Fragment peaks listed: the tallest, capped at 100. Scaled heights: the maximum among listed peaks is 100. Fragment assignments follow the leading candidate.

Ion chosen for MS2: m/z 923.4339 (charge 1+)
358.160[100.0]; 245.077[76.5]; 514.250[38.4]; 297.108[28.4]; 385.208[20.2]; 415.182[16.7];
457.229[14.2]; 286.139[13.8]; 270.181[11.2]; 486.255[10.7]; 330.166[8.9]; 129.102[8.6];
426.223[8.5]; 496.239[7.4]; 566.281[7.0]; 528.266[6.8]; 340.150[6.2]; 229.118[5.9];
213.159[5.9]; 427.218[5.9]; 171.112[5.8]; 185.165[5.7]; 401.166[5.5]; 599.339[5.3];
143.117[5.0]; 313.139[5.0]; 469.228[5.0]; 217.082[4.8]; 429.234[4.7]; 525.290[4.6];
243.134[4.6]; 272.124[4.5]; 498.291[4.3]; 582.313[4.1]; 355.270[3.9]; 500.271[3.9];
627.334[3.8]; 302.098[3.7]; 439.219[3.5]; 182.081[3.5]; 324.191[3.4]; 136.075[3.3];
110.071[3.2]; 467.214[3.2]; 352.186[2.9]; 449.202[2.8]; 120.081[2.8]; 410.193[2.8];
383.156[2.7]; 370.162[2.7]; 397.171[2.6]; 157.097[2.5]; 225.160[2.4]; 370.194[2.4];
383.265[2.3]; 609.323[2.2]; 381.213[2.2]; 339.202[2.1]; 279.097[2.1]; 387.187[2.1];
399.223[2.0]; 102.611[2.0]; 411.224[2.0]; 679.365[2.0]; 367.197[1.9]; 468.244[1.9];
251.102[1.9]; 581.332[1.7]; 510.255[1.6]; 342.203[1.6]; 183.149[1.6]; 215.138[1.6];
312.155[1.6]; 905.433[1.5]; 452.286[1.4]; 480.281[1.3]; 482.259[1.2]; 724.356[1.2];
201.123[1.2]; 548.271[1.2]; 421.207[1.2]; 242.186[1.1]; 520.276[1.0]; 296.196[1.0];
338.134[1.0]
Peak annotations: 129.102 is internal VG-CO, 136.075 is Imm-Y, 143.117 is internal GI-CO, 157.097 is internal VG, 171.112 is internal GI, 182.081 is y(1)+, 185.165 is internal LV-CO, 201.123 is internal ID-CO, 213.159 is internal LV, 215.138 is internal EL-CO, 217.082 is a(2)+, 229.118 is internal ID, 243.134 is internal EL, 245.077 is b(2)+, 270.181 is internal LVG, 279.097 is y(2)-H2O+, 286.139 is internal GID, 297.108 is y(2)+, 324.191 is internal ELV-H2O, 330.166 is a(3)+, 342.203 is internal ELV, 358.160 is b(3)+, 383.265 is internal LVGI, 385.208 is internal VGID, 399.223 is internal ELVG, 410.193 is y(3)+, 429.234 is a(4)+, 439.219 is b(4)-H2O+, 449.202 is y(4)-H2O+, 457.229 is b(4)+, 467.214 is y(4)+, 486.255 is a(5)+, 496.239 is b(5)-H2O+, 514.250 is b(5)+, 548.271 is y(5)-H2O+, 566.281 is y(5)+, 599.339 is a(6)+, 609.323 is b(6)-H2O+, 627.334 is b(6)+, 679.365 is y(6)+, 724.356 is b(7)-H2O+
Candidates, best first:
#1 DELVGIDY, 99%
Mods: none
Error: -1.9 ppm
Matched intensity: 75%
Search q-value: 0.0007
Protein match: Phospholipid transfer protein (PLTP, P55058)
Protein's organism: Homo sapiens
Observed mass: 922.427 Da
Order not shown by the fragments: D1-E2

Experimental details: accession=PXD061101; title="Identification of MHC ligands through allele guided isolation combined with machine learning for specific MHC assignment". Species sampled: Homo sapiens. Sample details: strain: LP-1; material: cell line MHC class I immunopeptides; extract: 50% acetonitrile C18 elution. The workflow contained no protease digestion step. Instrument = Q Exactive; fragmentation = HCD.